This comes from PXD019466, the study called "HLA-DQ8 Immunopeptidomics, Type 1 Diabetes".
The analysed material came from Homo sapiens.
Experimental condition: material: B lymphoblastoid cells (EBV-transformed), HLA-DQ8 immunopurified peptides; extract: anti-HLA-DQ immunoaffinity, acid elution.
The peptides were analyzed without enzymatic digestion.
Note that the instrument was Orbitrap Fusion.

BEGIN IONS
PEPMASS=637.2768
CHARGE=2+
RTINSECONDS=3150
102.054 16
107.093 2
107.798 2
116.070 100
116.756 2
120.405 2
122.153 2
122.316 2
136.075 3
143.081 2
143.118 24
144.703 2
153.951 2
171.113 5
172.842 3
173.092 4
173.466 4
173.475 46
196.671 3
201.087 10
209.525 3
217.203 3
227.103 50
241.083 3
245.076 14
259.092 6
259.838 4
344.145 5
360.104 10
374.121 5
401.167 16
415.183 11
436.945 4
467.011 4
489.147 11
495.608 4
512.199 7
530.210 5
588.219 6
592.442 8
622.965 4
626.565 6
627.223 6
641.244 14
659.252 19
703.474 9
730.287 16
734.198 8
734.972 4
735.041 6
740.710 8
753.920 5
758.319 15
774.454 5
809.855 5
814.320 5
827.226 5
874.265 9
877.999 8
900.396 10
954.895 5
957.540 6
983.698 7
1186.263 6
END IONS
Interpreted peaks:
102.054: E immonium
116.070: y(1)
143.081: int. AA
143.118: a(2)
171.113: b(2)
173.092: int. AE-CO
201.087: int. AE
227.103: y(2)-H2O
241.083: int. EE-H2O
245.076: int. DE
259.092: int. EE
344.145: int. DEV
360.104: int. DED
374.121: int. EDE
401.167: int. AAEE
415.183: b(4)
489.147: int. DEDE
512.199: b(5)-H2O
530.210: b(5)
641.244: b(6)-H2O
659.252: b(6)
758.319: b(7)
900.396: b(9)
Possible peptides:
- GIDEDEVAAEEP (99%)
Modified residues: none
Molecular formula: C52H80N12O25
Calculated monoisotopic mass: 1272.5358 Da
Cleavages seen: 7 of 11
Neutral mass: 1272.539 Da